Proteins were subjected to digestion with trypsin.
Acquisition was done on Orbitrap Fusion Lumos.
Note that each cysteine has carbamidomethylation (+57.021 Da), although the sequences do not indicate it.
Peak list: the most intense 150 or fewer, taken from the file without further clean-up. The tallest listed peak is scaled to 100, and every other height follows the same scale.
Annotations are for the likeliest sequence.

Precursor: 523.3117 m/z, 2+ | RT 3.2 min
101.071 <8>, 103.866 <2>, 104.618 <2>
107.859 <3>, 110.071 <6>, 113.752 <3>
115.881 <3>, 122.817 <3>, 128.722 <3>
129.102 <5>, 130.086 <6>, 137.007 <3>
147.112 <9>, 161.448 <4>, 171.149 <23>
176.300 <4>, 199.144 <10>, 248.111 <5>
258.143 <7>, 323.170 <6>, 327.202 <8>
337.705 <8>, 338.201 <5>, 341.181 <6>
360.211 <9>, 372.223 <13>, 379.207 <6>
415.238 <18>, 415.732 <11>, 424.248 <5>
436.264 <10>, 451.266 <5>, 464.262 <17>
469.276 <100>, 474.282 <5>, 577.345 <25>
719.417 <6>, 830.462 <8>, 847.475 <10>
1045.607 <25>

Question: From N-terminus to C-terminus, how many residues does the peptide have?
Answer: A total of 9 residues.

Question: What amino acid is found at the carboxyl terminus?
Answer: Lysine [K].

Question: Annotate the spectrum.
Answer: Imm-Q at 101.071; Imm-H at 110.071; y1-H2O at 129.102; y1-NH3 at 130.086; y1 at 147.112; a2 at 171.149; b2 at 199.144; y2-NH3 at 258.143; int. PPQ at 323.170; b3 at 327.202; b6²⁺ at 337.705; y6²⁺ at 360.211; y3 at 372.223; int. QHI at 379.207; y7-NH3²⁺ at 415.732; y7²⁺ at 424.248; a4 at 436.264; y4-H2O at 451.266; b4 at 464.262; y4 at 469.276; b5 at 577.345; y6 at 719.417; y7-NH3 at 830.462; y7 at 847.475; precursor at 1045.607

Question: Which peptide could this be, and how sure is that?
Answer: VVQHIPPQK - almost certain, 99%